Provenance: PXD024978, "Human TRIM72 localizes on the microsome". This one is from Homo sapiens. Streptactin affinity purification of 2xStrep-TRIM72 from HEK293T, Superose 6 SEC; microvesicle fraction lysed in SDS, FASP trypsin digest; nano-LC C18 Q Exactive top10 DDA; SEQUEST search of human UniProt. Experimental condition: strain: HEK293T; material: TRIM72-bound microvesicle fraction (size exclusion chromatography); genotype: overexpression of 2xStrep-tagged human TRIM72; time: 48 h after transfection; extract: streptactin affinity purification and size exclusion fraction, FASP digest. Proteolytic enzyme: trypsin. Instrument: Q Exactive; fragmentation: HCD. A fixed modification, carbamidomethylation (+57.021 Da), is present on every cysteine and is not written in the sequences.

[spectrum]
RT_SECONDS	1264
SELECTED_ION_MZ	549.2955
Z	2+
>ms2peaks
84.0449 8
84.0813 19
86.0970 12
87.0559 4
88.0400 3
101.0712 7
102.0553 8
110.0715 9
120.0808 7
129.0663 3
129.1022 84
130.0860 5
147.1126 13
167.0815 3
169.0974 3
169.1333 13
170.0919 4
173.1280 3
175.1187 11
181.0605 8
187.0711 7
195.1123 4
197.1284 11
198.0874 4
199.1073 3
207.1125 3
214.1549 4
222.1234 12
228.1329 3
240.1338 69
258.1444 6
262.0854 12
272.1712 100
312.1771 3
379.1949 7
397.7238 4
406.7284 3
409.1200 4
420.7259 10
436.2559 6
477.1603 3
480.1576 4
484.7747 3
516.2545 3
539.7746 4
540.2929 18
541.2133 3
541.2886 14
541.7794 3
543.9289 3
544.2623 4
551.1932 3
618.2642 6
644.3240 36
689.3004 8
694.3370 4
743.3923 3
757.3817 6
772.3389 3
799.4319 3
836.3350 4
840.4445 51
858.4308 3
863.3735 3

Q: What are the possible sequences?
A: EKPVPEEAAK
Est. probability: 99%
Other possibilities: none in contention

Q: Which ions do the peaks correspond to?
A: 84.0449 is immonium E-H2O; 84.0813 is immonium K-NH3; 102.0553 is a1; 129.1022 is y1-H2O; 130.0860 is y1-NH3; 147.1126 is y1; 240.1338 is b2-H2O; 258.1444 is b2; 420.7259 is y8++; 436.2559 is b4-H2O; 484.7747 is y9++; 540.2929 is p-H2O++; 644.3240 is y6; 743.3923 is y7; 840.4445 is y8

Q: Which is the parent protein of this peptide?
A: Rho-related GTP-binding protein RhoU (RHOU, Q7L0Q8), residues 180 to 189.

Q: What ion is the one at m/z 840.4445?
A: m/z 840.4445 is identified as y8, representing the last 8 residues (PVPEEAAK), charge 1+.

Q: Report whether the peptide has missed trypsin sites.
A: It has none.